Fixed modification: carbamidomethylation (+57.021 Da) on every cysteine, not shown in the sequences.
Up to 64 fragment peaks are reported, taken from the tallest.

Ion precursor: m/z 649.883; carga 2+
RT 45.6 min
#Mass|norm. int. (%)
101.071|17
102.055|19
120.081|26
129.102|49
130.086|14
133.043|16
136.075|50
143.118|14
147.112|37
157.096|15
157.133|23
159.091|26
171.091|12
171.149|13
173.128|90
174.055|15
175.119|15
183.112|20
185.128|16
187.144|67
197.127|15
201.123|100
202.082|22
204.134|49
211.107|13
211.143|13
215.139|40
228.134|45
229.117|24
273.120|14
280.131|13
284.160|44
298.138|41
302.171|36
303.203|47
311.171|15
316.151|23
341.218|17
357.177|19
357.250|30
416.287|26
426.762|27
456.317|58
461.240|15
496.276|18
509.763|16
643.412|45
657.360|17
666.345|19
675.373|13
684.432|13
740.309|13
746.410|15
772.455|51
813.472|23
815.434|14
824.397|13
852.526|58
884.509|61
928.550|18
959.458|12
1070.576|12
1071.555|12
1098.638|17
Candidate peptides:
- SITIAEVEPLVK, 99%
Modifications: none
Monoisotopic mass: 1297.7493 Da
Matched intensity: 33%
Cleavages seen: 7 of 11
Neutral mass: 1297.751 Da
Order not fixed by the main ion series: S1-I2, V7-E8, P9-V11
Ions assigned: 102.055 (imm. E), 129.102 (y1-H2O), 130.086 (y1-NH3), 147.112 (y1), 173.128 (a2), 183.112 (b2-H2O), 201.123 (b2), 284.160 (b3-H2O), 302.171 (b3), 456.317 (y4), 684.432 (y6), 813.472 (y7), 884.509 (y8), 1098.638 (y10)
Probable co-eluting peptide: TPVYTIASNAGVEGAVIVGK, 3+, precursor 649.36. Ions: 204.134 (y2), 303.203 (y3), 416.287 (y4), 461.240 (b4), 643.412 (y7), 675.373 (b6), 746.410 (b7), 772.455 (y8), 928.550 (y10)

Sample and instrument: Material from Arabidopsis thaliana was analysed. The study looks for proteins that interact with QQS in Arabidopsis anthers at flower stages 12-15. Anthers from plants overexpressing tagged QQS (35S:QQS-Flag or 35S:QQS-GFP) and from wild type were immunoprecipitated with anti-FLAG or anti-GFP and analysed by MS. Wild type serves as the background control for each tag. The sample: material: anthers; time: flower stage 12-15; genotype: QQS overexpression (35S:QQS-GFP); extract: anti-GFP immunoprecipitation. The digesting enzyme was trypsin. Precursors were fragmented using HCD; instrument: LTQ.